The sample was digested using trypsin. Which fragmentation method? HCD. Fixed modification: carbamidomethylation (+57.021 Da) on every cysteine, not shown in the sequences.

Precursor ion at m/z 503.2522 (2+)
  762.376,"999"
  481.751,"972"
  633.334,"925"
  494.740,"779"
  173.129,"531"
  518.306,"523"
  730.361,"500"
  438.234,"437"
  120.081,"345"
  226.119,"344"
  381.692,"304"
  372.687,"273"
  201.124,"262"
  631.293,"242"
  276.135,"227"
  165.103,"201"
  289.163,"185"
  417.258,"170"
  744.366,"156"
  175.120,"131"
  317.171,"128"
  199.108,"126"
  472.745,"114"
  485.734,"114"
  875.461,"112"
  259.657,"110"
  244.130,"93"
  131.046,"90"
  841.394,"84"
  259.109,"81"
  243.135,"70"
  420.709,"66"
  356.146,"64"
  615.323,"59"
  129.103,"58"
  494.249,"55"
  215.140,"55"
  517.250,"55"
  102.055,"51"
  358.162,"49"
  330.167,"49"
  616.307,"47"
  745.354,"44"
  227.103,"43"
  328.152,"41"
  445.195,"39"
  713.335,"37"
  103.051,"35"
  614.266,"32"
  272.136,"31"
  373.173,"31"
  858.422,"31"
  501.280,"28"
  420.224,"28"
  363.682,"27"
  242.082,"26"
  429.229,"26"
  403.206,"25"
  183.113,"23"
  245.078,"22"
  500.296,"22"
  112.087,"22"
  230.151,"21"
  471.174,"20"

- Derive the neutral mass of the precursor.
  1004.490 Da, where the mass equals 2 times (m/z − 1.00728).

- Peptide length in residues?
  8 residues.

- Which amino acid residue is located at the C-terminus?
  Arginine (R).

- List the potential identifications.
  [Carbamyl]-SLEDTKNR - good, 85%

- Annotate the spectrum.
  102.055  Imm-E
103.051  a1
112.087  Imm-R-NH3
131.046  b1
175.120  y1
215.140  LE-CO internal
226.119  b2-H2O
230.151  TK internal
243.135  LE internal
244.130  b2
245.078  ED internal
259.657  y4++
272.136  y2-NH3
289.163  y2
317.171  y5++
358.162  LED internal
372.687  y6-H2O++
373.173  b3
381.692  y6++
417.258  y3
429.229  y7-H2O++
438.234  y7++
494.249  p-H2O++
494.740  p-NH3++
500.296  y4-H2O
501.280  y4-NH3
518.306  y4
615.323  y5-H2O
616.307  y5-NH3
633.334  y5
744.366  y6-H2O
745.354  y6-NH3
762.376  y6
875.461  y7

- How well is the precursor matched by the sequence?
  Calculated m/z 503.2516 implies an error of +1.2 ppm.

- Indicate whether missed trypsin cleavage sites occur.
  The peptide has 1, after K6.

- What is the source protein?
  Keratin, type I cytoskeletal 9 (KRT9, P35527), residues 397 to 404.

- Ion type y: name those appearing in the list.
  y1, y2, y3, y4, y5, y6 and y7.